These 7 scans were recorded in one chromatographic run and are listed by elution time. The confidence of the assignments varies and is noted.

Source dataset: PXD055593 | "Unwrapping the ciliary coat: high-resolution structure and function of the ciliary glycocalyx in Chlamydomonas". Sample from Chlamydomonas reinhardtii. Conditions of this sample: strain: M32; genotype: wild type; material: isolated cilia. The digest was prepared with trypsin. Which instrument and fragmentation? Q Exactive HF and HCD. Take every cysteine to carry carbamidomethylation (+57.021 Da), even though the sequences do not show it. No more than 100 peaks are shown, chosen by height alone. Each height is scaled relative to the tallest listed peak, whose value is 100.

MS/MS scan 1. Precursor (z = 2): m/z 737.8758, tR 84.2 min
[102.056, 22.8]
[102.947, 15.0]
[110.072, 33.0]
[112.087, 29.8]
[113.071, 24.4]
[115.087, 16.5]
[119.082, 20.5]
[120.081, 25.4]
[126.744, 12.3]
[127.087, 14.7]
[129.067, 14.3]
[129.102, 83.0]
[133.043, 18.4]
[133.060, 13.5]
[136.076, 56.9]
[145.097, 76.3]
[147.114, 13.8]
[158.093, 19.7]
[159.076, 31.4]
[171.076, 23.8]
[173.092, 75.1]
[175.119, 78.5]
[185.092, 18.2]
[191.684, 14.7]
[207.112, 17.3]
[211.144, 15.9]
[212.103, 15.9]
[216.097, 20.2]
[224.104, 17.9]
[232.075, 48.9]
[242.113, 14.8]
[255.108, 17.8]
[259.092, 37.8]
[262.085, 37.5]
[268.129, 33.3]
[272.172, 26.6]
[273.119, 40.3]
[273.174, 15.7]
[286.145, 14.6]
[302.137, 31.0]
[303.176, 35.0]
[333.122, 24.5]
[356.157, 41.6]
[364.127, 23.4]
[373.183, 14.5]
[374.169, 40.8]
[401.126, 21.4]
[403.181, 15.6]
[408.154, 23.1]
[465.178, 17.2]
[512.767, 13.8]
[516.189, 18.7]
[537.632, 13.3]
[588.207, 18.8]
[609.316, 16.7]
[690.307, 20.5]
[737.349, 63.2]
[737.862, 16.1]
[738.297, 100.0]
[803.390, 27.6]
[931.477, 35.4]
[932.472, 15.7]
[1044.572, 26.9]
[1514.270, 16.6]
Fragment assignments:
175.119: y1
145.097: a2
173.092: b2
931.477: y7
303.176: y2
302.137: b3
112.087: imm(R-NH3)
803.390: y6
1044.572: y8
102.056: imm(E)
690.307: y5
158.093: y1-NH3
Peptide matches:
  TAEELKLEEEQR (prob. 0.99)

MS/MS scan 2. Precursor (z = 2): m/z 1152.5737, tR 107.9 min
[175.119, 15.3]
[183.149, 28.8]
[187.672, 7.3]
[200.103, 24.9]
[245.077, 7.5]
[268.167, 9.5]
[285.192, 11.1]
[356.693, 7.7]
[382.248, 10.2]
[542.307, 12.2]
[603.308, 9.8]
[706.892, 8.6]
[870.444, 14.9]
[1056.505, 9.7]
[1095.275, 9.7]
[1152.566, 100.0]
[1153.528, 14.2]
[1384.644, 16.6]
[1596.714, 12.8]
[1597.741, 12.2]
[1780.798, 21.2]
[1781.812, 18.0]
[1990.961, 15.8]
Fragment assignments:
200.103: b3
1780.798: y19
1781.812: y19 iso1
1384.644: y15
1990.961: y21
175.119: y1
870.444: y9
1596.714: y17
542.307: y5
1056.505: y11
268.167: internal-GIP
Peptide matches:
  AAGIPIPSPDGEAAGEAAGEAPAQR isolated at M+1 (prob. 0.90)

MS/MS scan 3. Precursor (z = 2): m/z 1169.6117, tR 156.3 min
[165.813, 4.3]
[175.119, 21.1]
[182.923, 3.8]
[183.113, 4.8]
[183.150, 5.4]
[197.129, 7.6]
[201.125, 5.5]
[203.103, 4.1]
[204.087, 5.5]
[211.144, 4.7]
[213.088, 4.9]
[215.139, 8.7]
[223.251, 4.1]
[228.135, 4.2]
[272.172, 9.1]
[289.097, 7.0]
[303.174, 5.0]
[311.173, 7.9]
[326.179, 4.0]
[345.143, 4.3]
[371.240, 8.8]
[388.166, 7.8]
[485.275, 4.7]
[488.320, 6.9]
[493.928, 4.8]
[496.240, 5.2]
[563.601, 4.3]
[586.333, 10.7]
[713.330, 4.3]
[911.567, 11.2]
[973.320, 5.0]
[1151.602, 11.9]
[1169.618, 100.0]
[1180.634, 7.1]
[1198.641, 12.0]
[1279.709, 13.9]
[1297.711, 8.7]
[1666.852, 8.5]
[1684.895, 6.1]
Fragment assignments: nothing assigned
Peptide matches: none found

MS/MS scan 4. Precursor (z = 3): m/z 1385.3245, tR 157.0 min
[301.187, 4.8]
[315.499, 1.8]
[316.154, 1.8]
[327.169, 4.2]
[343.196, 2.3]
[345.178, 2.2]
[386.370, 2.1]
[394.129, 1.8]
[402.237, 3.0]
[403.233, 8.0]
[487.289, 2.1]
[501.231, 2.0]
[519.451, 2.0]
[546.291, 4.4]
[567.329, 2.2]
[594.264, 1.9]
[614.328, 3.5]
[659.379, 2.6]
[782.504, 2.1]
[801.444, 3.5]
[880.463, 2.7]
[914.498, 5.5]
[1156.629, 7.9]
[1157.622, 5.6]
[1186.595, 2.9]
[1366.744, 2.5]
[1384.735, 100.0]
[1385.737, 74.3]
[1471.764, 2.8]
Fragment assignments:
301.187: y3
546.291: y6
327.169: b4-H2O
801.444: y9
402.237: y4
1186.595: y13
1471.764: b14
880.463: b9
659.379: y7
345.178: b4
316.154: internal-DVT
394.129: internal-YDD
Peptide matches:
  VSSAIHGLDVTYDLLTQEQYDDYMAHDQAAAALGSTGPK isolated at M+2 (prob. 0.40)
  VSSAIHGLDVTYDLLTQ(+0.98)EQYDDYMAHDQAAAALGSTGPK isolated at M+1 (prob. 0.10)
  VSSAIHGLDVTYDLLTQEQ(+0.98)YDDYMAHDQAAAALGSTGPK isolated at M+1 (prob. 0.05)
  none of these (prob. 0.45)

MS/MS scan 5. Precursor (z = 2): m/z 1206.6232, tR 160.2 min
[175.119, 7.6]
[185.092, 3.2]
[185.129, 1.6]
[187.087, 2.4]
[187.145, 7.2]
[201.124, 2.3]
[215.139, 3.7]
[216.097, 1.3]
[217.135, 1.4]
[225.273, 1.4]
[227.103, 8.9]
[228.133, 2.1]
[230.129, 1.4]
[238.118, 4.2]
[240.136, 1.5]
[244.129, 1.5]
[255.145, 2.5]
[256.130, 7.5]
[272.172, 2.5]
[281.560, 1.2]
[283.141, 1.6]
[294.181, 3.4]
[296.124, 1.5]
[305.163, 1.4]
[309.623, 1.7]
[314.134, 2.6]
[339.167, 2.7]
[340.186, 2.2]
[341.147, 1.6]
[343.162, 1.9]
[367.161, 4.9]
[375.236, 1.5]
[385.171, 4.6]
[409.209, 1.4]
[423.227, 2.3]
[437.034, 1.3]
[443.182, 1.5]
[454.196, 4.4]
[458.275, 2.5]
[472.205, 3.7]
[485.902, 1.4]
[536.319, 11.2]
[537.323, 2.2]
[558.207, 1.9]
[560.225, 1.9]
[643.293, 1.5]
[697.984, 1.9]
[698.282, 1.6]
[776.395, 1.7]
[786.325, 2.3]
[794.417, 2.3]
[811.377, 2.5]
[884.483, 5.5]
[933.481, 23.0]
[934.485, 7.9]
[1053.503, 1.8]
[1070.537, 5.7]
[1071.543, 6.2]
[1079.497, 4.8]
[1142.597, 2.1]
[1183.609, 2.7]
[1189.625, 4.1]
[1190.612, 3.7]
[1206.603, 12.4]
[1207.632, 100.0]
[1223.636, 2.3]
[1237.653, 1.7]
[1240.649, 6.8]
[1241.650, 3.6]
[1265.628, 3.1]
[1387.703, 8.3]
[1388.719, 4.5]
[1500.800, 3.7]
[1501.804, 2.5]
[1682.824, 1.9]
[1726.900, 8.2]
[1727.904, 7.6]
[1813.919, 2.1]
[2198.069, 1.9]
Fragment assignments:
933.481: y8
536.319: y4
227.103: internal-PE
1387.703: y12
1726.900: y15
934.485: y8 iso1
1727.904: y15 iso1
175.119: y1
256.130: internal-PGT
187.145: a2
1240.649: y11
1071.543: y9 iso1
1070.537: y9
385.171: internal-PGTE
238.118: internal-PGT-H2O
472.205: internal-PGTES
215.139: b2
1500.800: y13
1241.650: y11 iso1
294.181: b3-H2O
185.092: internal-SP
1183.609: y10
314.134: internal-ESP
1501.804: y13 iso1
1223.636: y11-NH3
423.227: y3
340.186: internal-PEI
537.323: y4 iso1
1813.919: y16
2198.069: y20
1053.503: y9-NH3
283.141: internal-PNA
296.124: internal-ESP-H2O
305.163: y2-NH3
Peptide matches:
  TLPGTESPEIFGLHPNADITFR (prob. 0.99)

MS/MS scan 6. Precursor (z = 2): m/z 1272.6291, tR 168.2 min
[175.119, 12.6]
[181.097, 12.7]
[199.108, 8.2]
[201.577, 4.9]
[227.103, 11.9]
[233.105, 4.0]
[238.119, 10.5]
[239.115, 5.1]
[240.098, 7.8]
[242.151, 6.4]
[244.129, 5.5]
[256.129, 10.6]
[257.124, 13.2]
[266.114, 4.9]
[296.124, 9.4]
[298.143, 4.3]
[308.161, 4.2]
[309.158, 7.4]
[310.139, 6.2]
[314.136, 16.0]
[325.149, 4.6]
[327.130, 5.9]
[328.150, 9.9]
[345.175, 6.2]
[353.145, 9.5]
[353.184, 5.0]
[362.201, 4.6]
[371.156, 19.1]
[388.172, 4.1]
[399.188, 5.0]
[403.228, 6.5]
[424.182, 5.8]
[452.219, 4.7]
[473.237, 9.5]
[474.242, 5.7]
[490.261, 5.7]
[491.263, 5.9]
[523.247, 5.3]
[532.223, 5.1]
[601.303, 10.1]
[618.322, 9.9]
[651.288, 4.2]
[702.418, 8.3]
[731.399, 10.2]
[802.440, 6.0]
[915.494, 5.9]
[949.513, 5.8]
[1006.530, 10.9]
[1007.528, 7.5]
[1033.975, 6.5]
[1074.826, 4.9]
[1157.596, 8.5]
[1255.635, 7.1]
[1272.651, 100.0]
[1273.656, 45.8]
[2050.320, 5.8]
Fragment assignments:
371.156: internal-GPTD
314.136: internal-PTD
1006.530: y9
256.129: internal-GPT
238.119: internal-GPT-H2O
731.399: y6
601.303: y5-NH3
328.150: internal-PET
618.322: y5
473.237: y4-NH3
296.124: internal-PTD-H2O
1007.528: y9 iso1
345.175: y3-NH3
310.139: internal-PET-H2O
802.440: y7
949.513: y8
490.261: y4
474.242: y4-NH3 iso1
244.129: internal-TAA
399.188: internal-PETA
362.201: y3
Peptide matches:
  AAGPTDPETAAALDAWGFALQQQSK (prob. 0.90)

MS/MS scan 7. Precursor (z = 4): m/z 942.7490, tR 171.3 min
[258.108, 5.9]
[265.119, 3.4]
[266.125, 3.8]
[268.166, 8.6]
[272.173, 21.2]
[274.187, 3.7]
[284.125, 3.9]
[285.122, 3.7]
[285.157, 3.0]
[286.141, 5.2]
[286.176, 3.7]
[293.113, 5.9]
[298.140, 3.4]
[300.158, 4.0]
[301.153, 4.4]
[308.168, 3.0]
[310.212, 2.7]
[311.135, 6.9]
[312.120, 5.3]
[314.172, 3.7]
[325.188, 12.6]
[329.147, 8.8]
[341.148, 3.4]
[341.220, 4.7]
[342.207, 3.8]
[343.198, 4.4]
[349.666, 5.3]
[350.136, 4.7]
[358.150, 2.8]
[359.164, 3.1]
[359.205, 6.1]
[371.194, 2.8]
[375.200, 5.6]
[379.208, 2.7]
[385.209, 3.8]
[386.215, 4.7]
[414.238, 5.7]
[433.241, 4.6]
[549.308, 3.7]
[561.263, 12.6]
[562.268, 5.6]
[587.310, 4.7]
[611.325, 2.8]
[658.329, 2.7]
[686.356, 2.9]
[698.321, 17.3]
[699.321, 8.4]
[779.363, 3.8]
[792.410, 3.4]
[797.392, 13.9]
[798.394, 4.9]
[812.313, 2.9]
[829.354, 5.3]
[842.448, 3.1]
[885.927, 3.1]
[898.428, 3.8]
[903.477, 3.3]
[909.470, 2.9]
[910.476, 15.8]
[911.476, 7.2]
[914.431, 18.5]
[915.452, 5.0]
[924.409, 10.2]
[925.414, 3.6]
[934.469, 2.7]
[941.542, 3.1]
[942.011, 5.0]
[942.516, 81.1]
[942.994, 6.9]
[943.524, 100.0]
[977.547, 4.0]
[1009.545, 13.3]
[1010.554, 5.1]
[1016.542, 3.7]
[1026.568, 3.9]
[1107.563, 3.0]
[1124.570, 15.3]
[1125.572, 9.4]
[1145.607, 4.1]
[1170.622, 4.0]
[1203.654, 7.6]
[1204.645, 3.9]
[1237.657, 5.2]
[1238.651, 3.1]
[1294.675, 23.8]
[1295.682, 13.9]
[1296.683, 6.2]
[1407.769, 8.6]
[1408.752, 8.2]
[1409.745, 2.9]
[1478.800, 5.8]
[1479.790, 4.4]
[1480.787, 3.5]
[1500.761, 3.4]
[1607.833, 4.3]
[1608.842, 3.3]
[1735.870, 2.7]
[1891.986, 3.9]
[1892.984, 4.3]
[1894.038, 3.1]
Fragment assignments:
1294.675: y12
698.321: y6
910.476: y8
1124.570: y10
1295.682: y12 iso1
797.392: y7
1009.545: y9
561.263: y5
325.188: b3-H2O
1125.572: y10 iso1
329.147: internal-QAE
1407.769: y13
699.321: y6 iso1
911.476: y8 iso1
311.135: internal-QAE-H2O
1296.683: y12 iso2
258.108: internal-GEA
1478.800: y14
414.238: b4
375.200: y3
562.268: y5 iso1
349.666: y6++
1237.657: y11
286.141: internal-GID
1010.554: y9 iso1
798.394: y7 iso1
350.136: internal-YEG
343.198: b3
301.153: internal-TQA
1892.984: y18 iso1
1607.833: y15
300.158: internal-EGL
1891.986: y18
266.125: internal-AGH
385.209: internal-GIDV
314.172: internal-EAL
341.148: y6-NH3++
1608.842: y15 iso1
1238.651: y11 iso1
285.157: internal-GVQ
909.470: y17-NH3++
371.194: internal-EALG
379.208: internal-IAGH
Peptide matches:
  LTQAEYEGLIAGHIAHAVGVQEALGIDVLVHGEAER isolated at M+2 (prob. 0.90)